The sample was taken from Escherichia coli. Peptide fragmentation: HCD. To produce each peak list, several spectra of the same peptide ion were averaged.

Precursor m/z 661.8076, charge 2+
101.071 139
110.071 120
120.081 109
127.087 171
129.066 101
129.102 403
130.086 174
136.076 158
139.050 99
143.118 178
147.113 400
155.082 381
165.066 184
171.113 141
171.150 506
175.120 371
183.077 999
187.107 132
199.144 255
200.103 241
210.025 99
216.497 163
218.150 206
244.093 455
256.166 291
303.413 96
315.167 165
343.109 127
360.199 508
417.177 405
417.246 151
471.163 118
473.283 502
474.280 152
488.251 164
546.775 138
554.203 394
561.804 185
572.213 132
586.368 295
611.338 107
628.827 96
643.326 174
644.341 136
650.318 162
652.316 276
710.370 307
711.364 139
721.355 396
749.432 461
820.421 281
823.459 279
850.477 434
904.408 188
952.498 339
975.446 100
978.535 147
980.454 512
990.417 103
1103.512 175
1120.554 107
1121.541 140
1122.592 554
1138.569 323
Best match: GADVC[+57.0215]VAMTEAAK (prob. 99%)
Mods: carbamidomethylation on C5
Molecular formula: C53H91N15O20S2
Theoretical neutral mass: 1321.6006 Da
Intensity explained: 20%
Bonds covered: 8 of 12
Ions assigned:
101.07	a(2)+
129.07	b(2)+
129.10	y(1)-H2O+
130.09	y(1)-NH3+
147.11	y(1)+
218.15	y(2)+
244.09	b(3)+
650.32	y(6)+
721.36	y(7)+
820.42	y(8)+
980.45	y(9)+